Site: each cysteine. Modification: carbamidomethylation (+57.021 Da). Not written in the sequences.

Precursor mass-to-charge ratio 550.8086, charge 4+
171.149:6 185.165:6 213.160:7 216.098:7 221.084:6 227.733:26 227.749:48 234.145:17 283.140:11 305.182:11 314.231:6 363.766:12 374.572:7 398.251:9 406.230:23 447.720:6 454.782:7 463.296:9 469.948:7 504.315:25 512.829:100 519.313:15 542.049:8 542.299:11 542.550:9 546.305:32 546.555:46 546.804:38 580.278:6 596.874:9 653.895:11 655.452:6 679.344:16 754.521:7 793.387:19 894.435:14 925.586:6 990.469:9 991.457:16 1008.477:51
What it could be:
1. KSVKVIVVGNPANTNCLTASK (very strong)
Precursor mass error: +0.3 ppm | Intensity explained: 77% | Cleavages seen: 12 of 20 | Order taken from the database: K1-I6, V8-N10, S20-K21
Peak labels:
mz,ion
234.15,y(2)
305.18,y(3)
406.23,y(4)
519.31,y(5)
679.34,y(6)
793.39,y(7)
894.44,y(8)
447.72,y(8)^2
1008.48,y(9)
655.45,b(6)
754.52,b(7)
512.83,b(10)^2
374.57,b(11)^3
596.87,b(12)^2
398.25,b(12)^3
653.90,b(13)^2
469.95,b(14)^3
990.47,y(9)-H2O
991.46,y(9)-NH3
580.28,y(11)-NH3^2
504.32,b(10)-NH3^2
546.31,p-H2O^4
546.56,p-NH3^4
185.17,int. VI-CO
213.16,int. VI
216.10,int. NT
283.14,int. NPA
546.80,p-NH3^4 13C

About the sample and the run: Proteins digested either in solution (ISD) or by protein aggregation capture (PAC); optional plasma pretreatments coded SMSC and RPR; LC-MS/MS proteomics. Digestion: trypsin. The technique used to fragment the peptides was HCD.